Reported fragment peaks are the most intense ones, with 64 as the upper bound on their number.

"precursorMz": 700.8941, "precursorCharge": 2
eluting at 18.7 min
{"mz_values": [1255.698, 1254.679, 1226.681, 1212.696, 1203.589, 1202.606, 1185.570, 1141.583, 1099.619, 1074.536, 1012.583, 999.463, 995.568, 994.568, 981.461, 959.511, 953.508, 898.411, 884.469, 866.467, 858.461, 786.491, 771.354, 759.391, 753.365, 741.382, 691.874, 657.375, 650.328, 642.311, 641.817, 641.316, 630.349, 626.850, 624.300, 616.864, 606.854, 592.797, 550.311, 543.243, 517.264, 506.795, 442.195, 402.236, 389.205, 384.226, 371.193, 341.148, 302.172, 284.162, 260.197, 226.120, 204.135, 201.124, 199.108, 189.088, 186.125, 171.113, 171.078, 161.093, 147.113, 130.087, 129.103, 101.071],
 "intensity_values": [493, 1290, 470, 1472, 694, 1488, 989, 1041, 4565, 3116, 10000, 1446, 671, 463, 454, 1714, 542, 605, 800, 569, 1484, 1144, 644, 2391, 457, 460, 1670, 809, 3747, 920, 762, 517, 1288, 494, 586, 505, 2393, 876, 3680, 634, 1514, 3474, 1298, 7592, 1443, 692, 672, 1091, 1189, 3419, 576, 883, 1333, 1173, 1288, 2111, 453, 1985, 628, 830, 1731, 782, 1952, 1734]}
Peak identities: 147.113 -> y1 +K, 260.197 -> y2 +L, 786.491 -> y6, 1012.583 -> y8 +PE, 506.795 -> y8++, 1099.619 -> y9 +S, 550.311 -> y9++, 1212.696 -> y10 +L, 606.854 -> y10++, 657.375 -> y11++ +T, 189.088 -> b2 +ST, 302.172 -> b3 +L, 389.205 -> b4 +S, 1141.583 -> b10, 1254.679 -> b11 +L, 129.103 -> y1-H2O, 130.087 -> y1-NH3, 994.568 -> y8-H2O, 995.568 -> y8-NH3, 171.078 -> b2-H2O, 284.162 -> b3-H2O, 371.193 -> b4-H2O, 866.467 -> b8-H2O, 161.093 -> a2, 1226.681 -> a11, 201.124 -> LS internal, 101.071 -> Imm-Q
Potential peptides:
1. STLSPELREQLK | 0.99
PTMs: none | Elemental formula: C60H105N17O21 | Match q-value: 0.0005 | Specificity: one end was not made by the enzyme

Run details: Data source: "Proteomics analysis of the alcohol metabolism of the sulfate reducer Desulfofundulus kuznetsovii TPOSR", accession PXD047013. The sample was prepared from Desulfofundulus sp. TPOSR. Recorded for this sample: strain: TPOSR (DSM 110707); genome: GCF_011393055.1; material: cells; treatment: lactate (20 mM) as electron donor; time: mid-exponential phase. The proteins had been digested by trypsin. For these measurements the instrument was Orbitrap Exploris 480 and fragmentation was done by HCD.